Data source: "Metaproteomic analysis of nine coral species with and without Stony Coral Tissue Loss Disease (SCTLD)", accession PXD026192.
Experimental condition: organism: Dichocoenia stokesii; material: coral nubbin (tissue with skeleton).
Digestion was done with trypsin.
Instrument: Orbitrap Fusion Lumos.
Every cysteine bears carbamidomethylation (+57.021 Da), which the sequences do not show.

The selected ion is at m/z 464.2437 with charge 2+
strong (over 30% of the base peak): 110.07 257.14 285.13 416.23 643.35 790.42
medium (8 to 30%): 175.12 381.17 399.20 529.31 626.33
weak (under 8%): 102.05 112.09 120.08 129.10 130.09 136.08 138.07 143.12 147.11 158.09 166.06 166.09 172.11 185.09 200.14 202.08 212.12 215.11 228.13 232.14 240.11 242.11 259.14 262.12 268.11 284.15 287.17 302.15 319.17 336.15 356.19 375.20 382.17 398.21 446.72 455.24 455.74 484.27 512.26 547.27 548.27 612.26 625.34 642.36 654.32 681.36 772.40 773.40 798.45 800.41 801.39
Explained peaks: 175.12: y1, 232.14: y2, 319.17: y3, 416.23: y4, 529.31: y5, 643.35: y6, 790.42: y7, 285.13: b2, 512.26: b4, 158.09: y1-17, 215.11: y2-17, 302.15: y3-17, 398.21: y4-18, 399.20: y4-17, 625.34: y6-18, 626.33: y6-17, 772.40: y7-18, 381.17: b3-18, 257.14: a2, 484.27: a4, 455.24: precursor-18^2, 185.09: internal PS, 200.14: internal NI-28, 228.13: internal NI, 242.11: internal PSG, 262.12: internal FN, 375.20: internal FNI, 110.07: immonium H, 112.09: immonium R-17, 120.08: immonium F, 455.74: precursor-18^2+i
Putative peptide: HFNIPSGR, almost certain, 99%
Mods: none | Calculated monoisotopic mass: 926.4722 Da | Precursor error: +0.6 ppm | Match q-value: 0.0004 | Order not shown by the fragments: none